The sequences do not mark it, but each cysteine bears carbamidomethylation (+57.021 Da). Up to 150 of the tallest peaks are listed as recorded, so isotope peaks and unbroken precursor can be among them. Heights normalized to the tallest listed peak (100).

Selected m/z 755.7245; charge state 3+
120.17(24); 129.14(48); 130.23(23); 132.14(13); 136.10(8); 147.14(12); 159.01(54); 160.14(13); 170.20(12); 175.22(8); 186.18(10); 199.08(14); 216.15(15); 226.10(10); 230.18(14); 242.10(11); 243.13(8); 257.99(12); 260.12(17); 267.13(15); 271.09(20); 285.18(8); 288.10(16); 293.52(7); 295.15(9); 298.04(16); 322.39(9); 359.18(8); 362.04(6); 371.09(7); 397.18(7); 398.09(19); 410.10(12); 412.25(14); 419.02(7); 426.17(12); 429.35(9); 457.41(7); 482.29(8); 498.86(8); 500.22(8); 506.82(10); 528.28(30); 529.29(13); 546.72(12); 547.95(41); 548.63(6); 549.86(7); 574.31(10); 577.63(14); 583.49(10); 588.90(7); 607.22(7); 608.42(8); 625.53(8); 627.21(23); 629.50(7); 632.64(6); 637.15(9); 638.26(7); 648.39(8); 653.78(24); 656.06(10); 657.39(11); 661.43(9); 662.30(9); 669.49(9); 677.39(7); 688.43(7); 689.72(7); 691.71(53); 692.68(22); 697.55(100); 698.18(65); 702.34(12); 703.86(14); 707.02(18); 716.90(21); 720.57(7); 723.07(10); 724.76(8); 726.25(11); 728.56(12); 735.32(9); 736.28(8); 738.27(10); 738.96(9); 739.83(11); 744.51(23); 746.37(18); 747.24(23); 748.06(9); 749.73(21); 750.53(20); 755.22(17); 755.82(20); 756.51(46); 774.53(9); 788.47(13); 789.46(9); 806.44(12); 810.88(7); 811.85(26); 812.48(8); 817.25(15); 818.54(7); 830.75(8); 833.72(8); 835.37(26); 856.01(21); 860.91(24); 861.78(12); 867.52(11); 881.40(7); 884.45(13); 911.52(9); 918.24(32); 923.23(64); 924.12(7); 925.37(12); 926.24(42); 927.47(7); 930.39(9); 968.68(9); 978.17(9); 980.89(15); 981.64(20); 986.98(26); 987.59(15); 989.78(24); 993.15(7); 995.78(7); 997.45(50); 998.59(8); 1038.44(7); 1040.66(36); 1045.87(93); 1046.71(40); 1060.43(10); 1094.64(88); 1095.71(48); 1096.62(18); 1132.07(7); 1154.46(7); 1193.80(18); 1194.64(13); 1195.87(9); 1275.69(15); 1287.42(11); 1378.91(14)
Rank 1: WTQEVNEGKVPAEQYFVLK
Confidence in the match: secure, 99%
Not ruled out: none close
Molecular formula: C105H157N25O31
Precursor error: +1.7 ppm
Explained intensity: 24%
Bonds covered: 10 of 18
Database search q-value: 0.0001
Annotated peaks:
  1094.64 y9+
  159.01 W immonium
  997.45 y8+
  1095.71 y9+ M+1
  129.14 y1-H2O+
  926.24 y7+
  547.95 y9++
  120.17 F immonium
  989.78 y17++
  860.91 y15++
  627.21 b5-NH3+
  398.09 b3-H2O+
  260.12 y2+ or a2+
  288.10 b2+
  925.37 y16++
  147.14 y1+
  242.10 y2-H2O+
  669.49 y5+
  661.43 y11++ or b12-H2O++
  136.10 Y immonium
  998.59 y8+ M+1
  359.18 y3+
  689.72 y12++
  1154.46 b10-NH3+

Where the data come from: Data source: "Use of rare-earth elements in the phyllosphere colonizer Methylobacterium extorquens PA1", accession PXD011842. The origin of the sample is Methylorubrum extorquens PA1. Sample conditions: strain: PA1; material: bacterial cells; setting: in planta (Arabidopsis thaliana phyllosphere). Digestion: trypsin. Instrument: Orbitrap Fusion; fragmentation: HCD. Expect fragment mass errors of up to 0.5 m/z.